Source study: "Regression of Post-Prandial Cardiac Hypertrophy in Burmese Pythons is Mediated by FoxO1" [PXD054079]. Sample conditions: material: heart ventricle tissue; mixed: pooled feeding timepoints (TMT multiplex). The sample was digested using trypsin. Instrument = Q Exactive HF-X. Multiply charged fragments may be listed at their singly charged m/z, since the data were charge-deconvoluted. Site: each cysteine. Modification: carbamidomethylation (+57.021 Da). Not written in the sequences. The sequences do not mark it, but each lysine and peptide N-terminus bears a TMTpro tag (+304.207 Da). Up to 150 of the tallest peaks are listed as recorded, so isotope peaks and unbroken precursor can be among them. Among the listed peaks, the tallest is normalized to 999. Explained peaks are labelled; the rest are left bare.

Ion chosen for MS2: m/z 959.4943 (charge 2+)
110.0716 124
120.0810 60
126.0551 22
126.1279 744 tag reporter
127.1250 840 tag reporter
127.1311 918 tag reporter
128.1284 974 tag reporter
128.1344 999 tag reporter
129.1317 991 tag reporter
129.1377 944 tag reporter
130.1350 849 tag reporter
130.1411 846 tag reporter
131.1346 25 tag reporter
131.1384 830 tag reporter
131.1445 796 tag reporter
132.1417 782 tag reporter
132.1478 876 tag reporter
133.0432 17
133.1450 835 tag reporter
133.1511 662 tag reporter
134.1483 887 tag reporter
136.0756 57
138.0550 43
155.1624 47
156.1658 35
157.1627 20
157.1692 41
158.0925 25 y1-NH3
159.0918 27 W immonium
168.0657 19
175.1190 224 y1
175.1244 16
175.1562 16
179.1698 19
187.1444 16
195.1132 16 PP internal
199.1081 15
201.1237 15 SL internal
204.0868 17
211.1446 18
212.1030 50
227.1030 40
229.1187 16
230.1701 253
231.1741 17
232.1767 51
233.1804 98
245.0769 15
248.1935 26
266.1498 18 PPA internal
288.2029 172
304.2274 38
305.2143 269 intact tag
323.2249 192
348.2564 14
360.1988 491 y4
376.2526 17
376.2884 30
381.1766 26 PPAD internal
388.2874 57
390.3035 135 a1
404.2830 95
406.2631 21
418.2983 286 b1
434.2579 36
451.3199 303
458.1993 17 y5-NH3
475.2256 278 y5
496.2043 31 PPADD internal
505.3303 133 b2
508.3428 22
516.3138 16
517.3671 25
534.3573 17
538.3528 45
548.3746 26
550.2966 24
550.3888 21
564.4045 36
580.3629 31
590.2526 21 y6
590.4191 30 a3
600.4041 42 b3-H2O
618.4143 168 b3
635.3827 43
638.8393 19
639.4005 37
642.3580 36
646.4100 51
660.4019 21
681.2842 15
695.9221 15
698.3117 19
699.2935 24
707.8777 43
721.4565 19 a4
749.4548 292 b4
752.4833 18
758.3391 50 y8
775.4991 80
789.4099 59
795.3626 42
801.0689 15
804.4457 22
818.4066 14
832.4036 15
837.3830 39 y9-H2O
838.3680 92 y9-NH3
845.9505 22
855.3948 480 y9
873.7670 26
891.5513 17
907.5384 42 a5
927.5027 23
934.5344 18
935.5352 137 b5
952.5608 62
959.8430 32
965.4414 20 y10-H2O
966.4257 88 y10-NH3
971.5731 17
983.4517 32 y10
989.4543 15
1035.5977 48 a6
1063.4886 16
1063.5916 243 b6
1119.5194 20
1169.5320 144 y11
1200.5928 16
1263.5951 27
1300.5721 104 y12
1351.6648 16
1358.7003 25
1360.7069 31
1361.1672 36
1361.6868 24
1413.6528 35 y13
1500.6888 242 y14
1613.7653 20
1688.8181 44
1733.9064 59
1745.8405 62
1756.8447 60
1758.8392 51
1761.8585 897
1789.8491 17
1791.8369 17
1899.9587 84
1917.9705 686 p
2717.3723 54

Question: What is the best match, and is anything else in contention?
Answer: ISLMWQPPADDGGAR
Posterior probability: 99%
Alternative assignments: none in contention

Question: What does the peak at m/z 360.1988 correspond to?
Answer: m/z 360.1988 is y4: the last 4 residues (GGAR), charge 1+.